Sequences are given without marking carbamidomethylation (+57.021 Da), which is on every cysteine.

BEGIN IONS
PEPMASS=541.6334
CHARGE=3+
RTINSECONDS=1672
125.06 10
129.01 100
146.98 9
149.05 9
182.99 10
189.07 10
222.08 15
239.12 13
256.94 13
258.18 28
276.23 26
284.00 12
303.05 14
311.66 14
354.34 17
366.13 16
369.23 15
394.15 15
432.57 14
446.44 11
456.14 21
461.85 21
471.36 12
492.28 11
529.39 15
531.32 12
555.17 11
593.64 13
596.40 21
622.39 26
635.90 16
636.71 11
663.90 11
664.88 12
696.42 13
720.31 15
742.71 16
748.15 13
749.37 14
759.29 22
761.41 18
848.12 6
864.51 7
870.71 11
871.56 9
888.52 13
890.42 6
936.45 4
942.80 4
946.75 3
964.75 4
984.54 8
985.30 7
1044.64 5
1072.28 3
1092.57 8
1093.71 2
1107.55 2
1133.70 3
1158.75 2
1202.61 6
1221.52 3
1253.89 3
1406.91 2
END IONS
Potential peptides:
  KQIDHLEVEKQQK | 0.99
PTMs: none; Elemental formula: C70H119N21O23; Theoretical neutral mass: 1621.8788 Da; Bond coverage: 6 of 12; Taxon: Danio rerio; Neutral mass: 1621.878 Da; Order taken from the database: Q2-H5, V8-E9, K10-Q12
Peaks accounted for: 146.98 (y1); 531.32 (y4); 759.29 (y6); 888.52 (y7); 748.15 (y12++); 622.39 (b5); 311.66 (b5++); 864.51 (b7); 432.57 (b7++); 1092.57 (b9); 258.18 (y2-NH3); 984.54 (y8-NH3); 492.28 (y8-H2O++); 239.12 (b2-H2O); 1202.61 (b10-H2O); 129.01 (y1-H2O or b2++); 256.94 (b2 or y2-H2O); 1093.71 (b9 isotope)

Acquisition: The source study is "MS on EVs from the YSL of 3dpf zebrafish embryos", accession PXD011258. In terms of species, the sample is from Danio rerio. The protein sample was treated with trypsin for digestion. Recorded with HCD fragmentation (instrument: LTQ Orbitrap). The fragment scans are low resolution (about ±0.5 m/z).